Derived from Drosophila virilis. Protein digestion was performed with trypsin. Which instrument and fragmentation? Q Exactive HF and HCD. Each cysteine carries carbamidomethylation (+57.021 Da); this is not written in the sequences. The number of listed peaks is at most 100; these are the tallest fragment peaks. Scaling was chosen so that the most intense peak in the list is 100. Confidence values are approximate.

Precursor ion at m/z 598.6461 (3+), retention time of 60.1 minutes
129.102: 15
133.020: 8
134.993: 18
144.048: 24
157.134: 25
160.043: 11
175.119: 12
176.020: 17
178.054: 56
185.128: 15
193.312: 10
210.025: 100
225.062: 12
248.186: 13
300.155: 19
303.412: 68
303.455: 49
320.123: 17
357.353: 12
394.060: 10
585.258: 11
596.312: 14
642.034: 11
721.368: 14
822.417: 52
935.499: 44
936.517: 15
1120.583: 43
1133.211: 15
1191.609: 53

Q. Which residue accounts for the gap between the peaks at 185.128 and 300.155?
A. The step is 115.027; aspartate (D) has residue mass 115.027 and matches it.

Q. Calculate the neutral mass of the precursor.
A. In daltons, 1792.916, from (m/z − 1.00728) × 3.

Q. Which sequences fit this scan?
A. LADFGVAGQLTDTMAKR
Est. probability: 99%
Other contenders: none

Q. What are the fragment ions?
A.
mz,ion
157.13,a2
175.12,y1
185.13,b2
300.16,b3
320.12,internal DFG
596.31,y11++
721.37,y6
822.42,y7
935.50,y8
1120.58,y10
1191.61,y11

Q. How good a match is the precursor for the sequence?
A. We calculate m/z 598.6453, so the error is +1.3 ppm.

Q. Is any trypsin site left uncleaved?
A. Count: 1. Location: after K16.